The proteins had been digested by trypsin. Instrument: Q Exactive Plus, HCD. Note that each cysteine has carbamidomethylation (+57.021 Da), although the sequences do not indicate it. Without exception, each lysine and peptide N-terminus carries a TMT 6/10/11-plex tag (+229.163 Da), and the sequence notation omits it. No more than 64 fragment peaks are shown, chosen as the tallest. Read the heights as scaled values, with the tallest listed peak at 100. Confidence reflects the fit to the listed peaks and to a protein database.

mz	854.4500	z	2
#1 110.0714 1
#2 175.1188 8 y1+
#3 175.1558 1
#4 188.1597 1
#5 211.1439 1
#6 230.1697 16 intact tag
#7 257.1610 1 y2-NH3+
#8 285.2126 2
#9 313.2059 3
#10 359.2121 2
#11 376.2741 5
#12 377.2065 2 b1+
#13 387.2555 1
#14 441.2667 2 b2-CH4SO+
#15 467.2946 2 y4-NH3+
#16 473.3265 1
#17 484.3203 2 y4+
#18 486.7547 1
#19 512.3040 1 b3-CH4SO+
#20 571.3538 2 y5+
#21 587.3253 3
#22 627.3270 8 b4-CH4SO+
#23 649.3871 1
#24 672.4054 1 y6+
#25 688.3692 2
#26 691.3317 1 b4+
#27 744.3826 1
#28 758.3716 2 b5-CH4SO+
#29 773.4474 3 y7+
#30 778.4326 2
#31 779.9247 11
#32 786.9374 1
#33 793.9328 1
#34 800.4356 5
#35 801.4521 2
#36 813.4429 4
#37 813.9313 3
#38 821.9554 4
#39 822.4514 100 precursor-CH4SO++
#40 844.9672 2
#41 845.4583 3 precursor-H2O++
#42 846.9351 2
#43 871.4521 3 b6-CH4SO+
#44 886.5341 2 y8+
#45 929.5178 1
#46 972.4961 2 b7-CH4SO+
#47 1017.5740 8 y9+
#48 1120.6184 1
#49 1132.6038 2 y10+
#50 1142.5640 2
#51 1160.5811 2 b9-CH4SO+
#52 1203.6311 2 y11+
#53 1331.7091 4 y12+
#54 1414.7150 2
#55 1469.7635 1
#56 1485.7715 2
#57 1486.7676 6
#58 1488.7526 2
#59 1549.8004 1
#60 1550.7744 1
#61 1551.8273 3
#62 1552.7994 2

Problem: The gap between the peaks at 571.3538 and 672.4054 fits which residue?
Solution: The residue matching the gap of 101.0516 is threonine (T), residue mass 101.0477.

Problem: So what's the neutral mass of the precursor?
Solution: 1706.885 Da. Working: subtract the proton mass 1.00728 from the m/z, then multiply by 2.

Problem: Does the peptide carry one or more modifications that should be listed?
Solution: The answer is yes: oxidation on M1.

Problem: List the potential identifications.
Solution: M(ox)QADMLTTSPLVR
Posterior probability: 0.99
Alternatives: -

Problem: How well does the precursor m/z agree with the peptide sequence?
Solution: We calculate m/z 854.4522, so the error is -2.6 ppm.

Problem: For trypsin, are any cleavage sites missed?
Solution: None were missed.

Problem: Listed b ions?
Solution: b1 and b4.

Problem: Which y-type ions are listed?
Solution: y1, y4, y5, y6, y7, y8, y9, y10, y11 and y12.